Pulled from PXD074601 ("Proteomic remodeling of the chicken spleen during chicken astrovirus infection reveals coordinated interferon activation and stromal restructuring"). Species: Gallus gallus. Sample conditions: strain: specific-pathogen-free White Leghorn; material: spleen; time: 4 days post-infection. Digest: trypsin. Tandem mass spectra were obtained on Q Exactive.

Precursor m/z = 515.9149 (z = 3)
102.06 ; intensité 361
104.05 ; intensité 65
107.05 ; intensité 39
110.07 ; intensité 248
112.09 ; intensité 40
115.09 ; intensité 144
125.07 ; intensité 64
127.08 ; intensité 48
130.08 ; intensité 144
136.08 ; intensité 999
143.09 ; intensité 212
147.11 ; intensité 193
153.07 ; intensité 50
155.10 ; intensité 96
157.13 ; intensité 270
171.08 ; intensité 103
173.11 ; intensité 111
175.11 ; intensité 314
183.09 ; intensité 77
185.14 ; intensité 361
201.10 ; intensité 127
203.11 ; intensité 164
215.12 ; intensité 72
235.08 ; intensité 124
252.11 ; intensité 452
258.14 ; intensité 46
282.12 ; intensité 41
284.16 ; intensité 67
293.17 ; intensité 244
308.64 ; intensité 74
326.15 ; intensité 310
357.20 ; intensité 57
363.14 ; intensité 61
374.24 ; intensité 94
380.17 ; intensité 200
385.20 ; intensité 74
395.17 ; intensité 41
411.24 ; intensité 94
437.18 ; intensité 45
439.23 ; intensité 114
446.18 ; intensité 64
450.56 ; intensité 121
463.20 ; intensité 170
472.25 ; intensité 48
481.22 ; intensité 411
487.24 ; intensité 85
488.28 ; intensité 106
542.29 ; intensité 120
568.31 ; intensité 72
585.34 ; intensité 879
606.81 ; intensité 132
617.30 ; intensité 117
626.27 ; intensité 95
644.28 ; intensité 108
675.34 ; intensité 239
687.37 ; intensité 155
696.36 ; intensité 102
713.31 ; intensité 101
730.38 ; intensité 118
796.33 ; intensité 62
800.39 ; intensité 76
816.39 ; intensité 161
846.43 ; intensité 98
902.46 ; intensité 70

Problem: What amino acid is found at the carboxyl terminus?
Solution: Lysine [K].

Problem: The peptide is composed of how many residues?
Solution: 13 residues long.

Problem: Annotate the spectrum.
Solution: y1 +K = 147.11, y3 +NL = 374.24, y4 +N = 488.28, y5 +P = 585.34, y5²⁺ = 293.17, y8 +STE = 902.46, b2 +NH = 252.11, b3 +Q = 380.17, b4 +T = 481.22, b5 +Y = 644.28, y5-NH3 = 568.31, y6-H2O = 696.36, b2-NH3 = 235.08, b3-NH3 = 363.14, b4-H2O = 463.20, b5-H2O = 626.27, internal PNN = 326.15, internal PNNL = 439.23, imm. E = 102.06, imm. H = 110.07, imm. Y = 136.08

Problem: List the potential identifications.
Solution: {"NHQTYSTEPNNLK": "99%"}

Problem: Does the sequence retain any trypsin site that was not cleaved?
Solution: None present.

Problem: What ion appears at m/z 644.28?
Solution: m/z 644.28 represents b5, namely the first 5 residues (NHQTY), charge 1+.

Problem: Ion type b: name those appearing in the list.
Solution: b2, b3, b4 and b5.